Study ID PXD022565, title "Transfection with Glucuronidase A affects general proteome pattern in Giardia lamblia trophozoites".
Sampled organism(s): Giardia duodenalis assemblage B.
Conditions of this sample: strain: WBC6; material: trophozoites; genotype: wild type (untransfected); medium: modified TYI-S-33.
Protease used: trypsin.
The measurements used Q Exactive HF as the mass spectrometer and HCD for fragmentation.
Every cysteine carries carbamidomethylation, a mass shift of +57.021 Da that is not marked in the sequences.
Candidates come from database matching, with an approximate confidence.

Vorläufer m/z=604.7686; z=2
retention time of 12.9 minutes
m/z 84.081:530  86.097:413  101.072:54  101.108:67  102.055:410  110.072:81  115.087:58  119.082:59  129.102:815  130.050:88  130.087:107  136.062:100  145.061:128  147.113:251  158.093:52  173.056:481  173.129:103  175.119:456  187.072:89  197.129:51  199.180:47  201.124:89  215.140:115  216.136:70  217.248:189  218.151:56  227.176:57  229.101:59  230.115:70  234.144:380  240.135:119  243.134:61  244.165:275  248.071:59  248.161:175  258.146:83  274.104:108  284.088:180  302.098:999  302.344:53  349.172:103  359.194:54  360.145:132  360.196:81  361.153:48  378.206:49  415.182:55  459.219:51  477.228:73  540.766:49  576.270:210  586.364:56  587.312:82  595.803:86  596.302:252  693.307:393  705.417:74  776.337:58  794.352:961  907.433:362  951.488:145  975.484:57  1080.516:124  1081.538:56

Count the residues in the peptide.
Peptide length = 11 residues.

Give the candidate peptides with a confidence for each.
DGEITSEQDSK - 0.99

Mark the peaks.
{"b3+": 302.10, "y7+": 794.35, "y1-H2O+": 129.10, "imm(K-NH3)": 84.08, "b2+": 173.06, "imm(L/I)": 86.10, "imm(E)": 102.06, "y6+": 693.31, "y2+": 234.14, "y8+": 907.43, "y1+": 147.11, "b3-H2O+": 284.09, "a2+": 145.06, "internal IT": 215.14, "a3+": 274.10, "y1-NH3+": 130.09, "y3+": 349.17, "internal GE": 187.07, "y4+": 477.23, "y2-H2O+": 216.14, "imm(K)": 101.11, "internal EI": 243.13, "y7-H2O+": 776.34, "b4+": 415.18, "imm(Q)": 101.07, "internal IT-H2O": 197.13, "y4-H2O+": 459.22}

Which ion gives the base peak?
mz=302.098; ion=b3+; description=the first 3 residues (DGE), charge 1+

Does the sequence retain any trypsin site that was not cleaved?
Zero.

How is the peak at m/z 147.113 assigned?
Assignment for m/z 147.113: y1+, i.e. the last residue (K), charge 1+.

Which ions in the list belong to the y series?
y1, y2, y3, y4, y6, y7 and y8.